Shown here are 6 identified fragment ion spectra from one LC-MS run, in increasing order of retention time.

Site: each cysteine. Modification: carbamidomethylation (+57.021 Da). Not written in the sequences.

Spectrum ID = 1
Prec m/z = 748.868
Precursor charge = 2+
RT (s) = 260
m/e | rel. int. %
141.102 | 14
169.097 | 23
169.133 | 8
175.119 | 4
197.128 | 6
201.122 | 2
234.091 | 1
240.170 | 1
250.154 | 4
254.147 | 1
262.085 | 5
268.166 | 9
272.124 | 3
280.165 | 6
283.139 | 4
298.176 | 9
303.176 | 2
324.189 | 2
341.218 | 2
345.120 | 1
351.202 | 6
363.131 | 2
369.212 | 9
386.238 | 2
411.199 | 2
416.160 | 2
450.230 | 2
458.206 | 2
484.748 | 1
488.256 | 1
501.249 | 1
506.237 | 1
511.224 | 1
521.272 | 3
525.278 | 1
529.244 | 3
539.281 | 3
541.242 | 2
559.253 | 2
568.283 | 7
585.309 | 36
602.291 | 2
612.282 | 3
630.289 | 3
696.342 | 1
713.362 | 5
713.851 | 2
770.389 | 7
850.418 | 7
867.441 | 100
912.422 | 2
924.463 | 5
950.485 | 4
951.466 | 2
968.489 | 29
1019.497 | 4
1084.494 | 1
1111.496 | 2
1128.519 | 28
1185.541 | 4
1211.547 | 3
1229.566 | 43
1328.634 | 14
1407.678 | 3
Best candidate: APVTCTPGQPGQQR
Assignment confidence: 99%
Also possible: none
Intensity explained: 92%
Precursor neutral mass: 1495.721 Da
Matched peaks: 175.12 y1; 303.18 y2; 488.26 y4; 585.31 y5; 713.36 y6; 770.39 y7; 867.44 y8; 968.49 y9; 484.75 y9^2; 1128.52 y10; 1229.57 y11; 1328.63 y12; 169.10 b2; 268.17 b3; 369.21 b4; 529.24 b5; 630.29 b6; 912.42 b9; 568.28 y5-NH3; 696.34 y6-NH3; 850.42 y8-NH3; 950.49 y9-H2O; 951.47 y9-NH3; 1111.50 y10-NH3; 1211.55 y11-H2O; 1407.68 y13-H2O; 250.15 b3-H2O; 351.20 b4-H2O; 612.28 b6-H2O; 141.10 a2; 240.17 a3; 341.22 a4; 501.25 a5; 602.29 a6; 169.13 int PV-CO; 197.13 int PV; 201.12 int VT; 234.09 int TC-CO; 262.09 int TC; 280.17 int PVT-H2O; 283.14 int PGQ; 298.18 int PVT; 345.12 int TCT-H2O; 363.13 int TCT; 411.20 int QPGQ; 416.16 int CTPG; 458.21 int PVTC; 559.25 int PVTCT

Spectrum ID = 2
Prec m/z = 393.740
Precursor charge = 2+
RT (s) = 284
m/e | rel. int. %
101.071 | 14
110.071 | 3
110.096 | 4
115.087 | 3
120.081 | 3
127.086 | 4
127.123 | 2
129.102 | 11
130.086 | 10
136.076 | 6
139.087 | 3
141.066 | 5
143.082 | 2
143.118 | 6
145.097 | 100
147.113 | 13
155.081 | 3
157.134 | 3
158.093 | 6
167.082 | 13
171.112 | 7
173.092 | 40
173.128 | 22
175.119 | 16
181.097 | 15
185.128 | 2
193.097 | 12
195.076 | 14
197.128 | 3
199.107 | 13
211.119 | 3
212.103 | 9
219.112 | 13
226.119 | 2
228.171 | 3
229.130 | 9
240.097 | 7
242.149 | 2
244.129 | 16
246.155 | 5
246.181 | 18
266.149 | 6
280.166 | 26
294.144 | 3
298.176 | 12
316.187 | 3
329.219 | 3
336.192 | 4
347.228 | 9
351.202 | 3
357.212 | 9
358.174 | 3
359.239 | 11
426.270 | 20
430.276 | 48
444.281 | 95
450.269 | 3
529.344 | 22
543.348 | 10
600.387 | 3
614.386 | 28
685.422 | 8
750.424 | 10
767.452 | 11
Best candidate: TAAVPTVK
Assignment confidence: 99%
Also possible: none
Intensity explained: 60%
Precursor neutral mass: 785.465 Da
Matched peaks: 147.11 y1; 246.18 y2; 347.23 y3; 444.28 y4; 543.35 y5; 614.39 y6; 685.42 y7; 173.09 b2; 244.13 b3; 129.10 y1-H2O; 130.09 y1-NH3; 228.17 y2-H2O; 329.22 y3-H2O; 426.27 y4-H2O; 155.08 b2-H2O; 226.12 b3-H2O; 145.10 a2; 115.09 int AA-CO; 143.08 int AA; 143.12 int AV-CO; 171.11 int AV; 181.10 int PT-H2O; 197.13 int VP; 199.11 int PT; 242.15 int AAV; 280.17 int VPT-H2O; 298.18 int VPT

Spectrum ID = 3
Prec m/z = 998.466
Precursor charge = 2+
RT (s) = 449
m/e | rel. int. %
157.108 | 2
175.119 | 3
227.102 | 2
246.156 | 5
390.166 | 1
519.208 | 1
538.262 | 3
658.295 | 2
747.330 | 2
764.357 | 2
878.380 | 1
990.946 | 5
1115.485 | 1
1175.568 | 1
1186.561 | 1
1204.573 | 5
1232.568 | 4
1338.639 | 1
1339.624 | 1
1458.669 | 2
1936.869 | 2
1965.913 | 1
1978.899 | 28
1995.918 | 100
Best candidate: RPMSGEYGPASVPEYEAR
Assignment confidence: 90%
Also possible: none
Intensity explained: 76%
Precursor neutral mass: 1994.917 Da
Matched peaks: 175.12 y1; 246.16 y2; 538.26 y4; 764.36 y6; 1175.57 y11; 1338.64 y12; 658.30 b6; 878.38 b8; 1232.57 b12; 1458.67 b14; 157.11 y1-H2O; 747.33 y6-NH3; 1115.49 b11-H2O; 1204.57 a12; 1995.92 p

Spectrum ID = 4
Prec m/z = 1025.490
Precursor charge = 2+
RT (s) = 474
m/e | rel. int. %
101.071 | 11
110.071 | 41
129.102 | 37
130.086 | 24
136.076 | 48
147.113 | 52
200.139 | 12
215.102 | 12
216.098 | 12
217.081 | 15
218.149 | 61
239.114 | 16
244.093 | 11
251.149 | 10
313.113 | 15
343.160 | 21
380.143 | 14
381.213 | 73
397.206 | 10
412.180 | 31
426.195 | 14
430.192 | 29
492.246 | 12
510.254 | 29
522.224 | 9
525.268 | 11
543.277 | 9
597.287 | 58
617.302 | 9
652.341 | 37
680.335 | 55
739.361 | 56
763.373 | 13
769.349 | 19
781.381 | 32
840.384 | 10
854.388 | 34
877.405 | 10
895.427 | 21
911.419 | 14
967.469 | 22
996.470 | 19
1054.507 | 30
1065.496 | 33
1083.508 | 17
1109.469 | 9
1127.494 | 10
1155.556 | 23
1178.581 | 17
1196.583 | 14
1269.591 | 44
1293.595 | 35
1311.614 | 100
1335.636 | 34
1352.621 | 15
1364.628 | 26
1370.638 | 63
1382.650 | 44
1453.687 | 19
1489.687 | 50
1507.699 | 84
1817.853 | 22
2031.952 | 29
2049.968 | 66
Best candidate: VDQSLHTNTSLDAASEYAK
Assignment confidence: 99%
Also possible: none
Intensity explained: 89%
Precursor neutral mass: 2048.965 Da
Matched peaks: 147.11 y1; 218.15 y2; 381.21 y3; 510.25 y4; 597.29 y5; 739.36 y7; 854.39 y8; 967.47 y9; 1054.51 y10; 1155.56 y11; 1269.59 y12; 1370.64 y13; 1507.70 y14; 215.10 b2; 343.16 b3; 430.19 b4; 543.28 b5; 680.34 b6; 781.38 b7; 895.43 b8; 996.47 b9; 1083.51 b10; 1196.58 b11; 1311.61 b12; 1382.65 b13; 1453.69 b14; 129.10 y1-H2O; 130.09 y1-NH3; 200.14 y2-H2O; 492.25 y4-H2O; 1352.62 y13-H2O; 1489.69 y14-H2O; 1817.85 y17-H2O; 412.18 b4-H2O; 525.27 b5-H2O; 763.37 b7-H2O; 1065.50 b10-H2O; 1178.58 b11-H2O; 1293.60 b12-H2O; 1364.63 b13-H2O; 652.34 a6; 2049.97 p; 216.10 int QS; 217.08 int SE; 239.11 int HT; 244.09 int DQ; 251.15 int LH; 380.14 int SEY; 101.07 Imm-Q; 110.07 Imm-H; 136.08 Imm-Y

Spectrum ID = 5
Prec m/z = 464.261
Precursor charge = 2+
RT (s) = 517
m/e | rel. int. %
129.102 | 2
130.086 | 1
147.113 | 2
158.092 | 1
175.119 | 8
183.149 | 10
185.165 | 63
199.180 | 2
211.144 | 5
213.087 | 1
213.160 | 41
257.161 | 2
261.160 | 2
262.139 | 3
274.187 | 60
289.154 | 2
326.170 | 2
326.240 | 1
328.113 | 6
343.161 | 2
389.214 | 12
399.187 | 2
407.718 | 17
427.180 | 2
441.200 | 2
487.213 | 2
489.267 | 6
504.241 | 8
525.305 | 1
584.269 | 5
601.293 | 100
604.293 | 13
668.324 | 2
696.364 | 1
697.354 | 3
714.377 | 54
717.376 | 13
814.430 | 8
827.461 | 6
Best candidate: LPLDGGLDK
Assignment confidence: 99%
Also possible: none
Intensity explained: 17%
Precursor neutral mass: 926.507 Da
Matched peaks: 147.11 y1; 262.14 y2; 489.27 y5; 604.29 y6; 717.38 y7; 814.43 y8; 407.72 y8^2; 211.14 b2; 129.10 y1-H2O; 130.09 y1-NH3; 183.15 a2

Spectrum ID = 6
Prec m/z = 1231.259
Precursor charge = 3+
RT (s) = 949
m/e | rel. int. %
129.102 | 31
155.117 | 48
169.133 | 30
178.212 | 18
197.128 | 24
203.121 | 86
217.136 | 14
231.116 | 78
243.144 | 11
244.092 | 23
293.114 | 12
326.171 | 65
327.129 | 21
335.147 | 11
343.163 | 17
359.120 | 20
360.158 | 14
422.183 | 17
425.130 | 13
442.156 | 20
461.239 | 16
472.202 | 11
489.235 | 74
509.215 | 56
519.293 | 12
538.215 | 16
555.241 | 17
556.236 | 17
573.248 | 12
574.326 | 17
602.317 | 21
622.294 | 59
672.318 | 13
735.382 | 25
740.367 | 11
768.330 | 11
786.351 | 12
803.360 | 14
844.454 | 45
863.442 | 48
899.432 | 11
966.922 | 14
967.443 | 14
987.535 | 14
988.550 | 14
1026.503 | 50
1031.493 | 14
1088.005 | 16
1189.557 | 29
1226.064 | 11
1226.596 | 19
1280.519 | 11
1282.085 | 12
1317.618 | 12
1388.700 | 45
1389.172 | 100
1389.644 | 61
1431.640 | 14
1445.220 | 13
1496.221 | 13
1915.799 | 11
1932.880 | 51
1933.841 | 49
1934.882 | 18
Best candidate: VMIDNETLPVEYLGGKPLCMNQYYQILSSCR
Assignment confidence: 90%
Also possible: none
Intensity explained: 50%
Precursor neutral mass: 3690.755 Da
Matched peaks: 335.15 y2; 422.18 y3; 509.22 y4; 622.29 y5; 735.38 y6; 863.44 y7; 1026.50 y8; 1189.56 y9; 1317.62 y10; 1932.88 y15; 1088.01 y18^2; 1226.06 y20^2; 1445.22 y24^2; 231.12 b2; 803.36 b7; 1282.09 y21-NH3^2; 556.24 b5-NH3; 899.43 b8-NH3; 203.12 a2; 243.14 int GGK; 326.17 int PVE; 343.16 int IDN; 359.12 int DNE; 360.16 int MID; 472.20 int IDNE; 489.24 int PVEY; 602.32 int PVEYL

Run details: Recorded for this sample: material: cells. Digestion enzyme: trypsin. Spectra from Orbitrap Fusion Lumos.